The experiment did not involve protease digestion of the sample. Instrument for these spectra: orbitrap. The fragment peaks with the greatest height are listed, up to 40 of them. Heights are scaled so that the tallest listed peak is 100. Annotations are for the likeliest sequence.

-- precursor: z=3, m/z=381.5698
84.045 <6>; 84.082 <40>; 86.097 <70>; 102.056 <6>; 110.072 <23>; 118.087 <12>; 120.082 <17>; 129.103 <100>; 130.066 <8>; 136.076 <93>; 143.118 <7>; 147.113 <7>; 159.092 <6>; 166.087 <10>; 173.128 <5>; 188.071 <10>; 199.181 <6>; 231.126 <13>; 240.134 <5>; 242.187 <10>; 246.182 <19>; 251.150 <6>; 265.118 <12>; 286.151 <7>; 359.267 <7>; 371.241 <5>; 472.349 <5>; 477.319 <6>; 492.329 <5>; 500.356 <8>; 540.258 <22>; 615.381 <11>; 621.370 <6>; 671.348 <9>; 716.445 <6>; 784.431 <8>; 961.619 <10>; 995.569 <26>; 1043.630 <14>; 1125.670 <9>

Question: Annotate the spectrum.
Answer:
  118.09 y1 +V
  246.18 y2 +K
  359.27 y3 +I
  472.35 y4 +I
  671.35 b5
  784.43 b6 +I
  961.62 y8-18
  540.26 b4-18
  265.12 a2
  242.19 IK internal
  251.15 HL internal
  477.32 HLII internal
  492.33 KHLI internal
  84.05 Imm-E-18
  84.08 Imm-K-17
  86.10 Imm-L/I
  102.06 Imm-E
  110.07 Imm-H
  136.08 Imm-Y

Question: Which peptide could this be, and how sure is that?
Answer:
1. YEKHLIIKV 99%

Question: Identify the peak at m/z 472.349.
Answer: At m/z 472.349 the ion is y4, which denotes the last 4 residues (IIKV), charge 1+.

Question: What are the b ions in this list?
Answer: b5 and b6.

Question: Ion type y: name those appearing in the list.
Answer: y1, y2, y3 and y4.

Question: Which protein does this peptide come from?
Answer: Anoctamin-8 (ANO8, Q9HCE9), residues 433 to 441.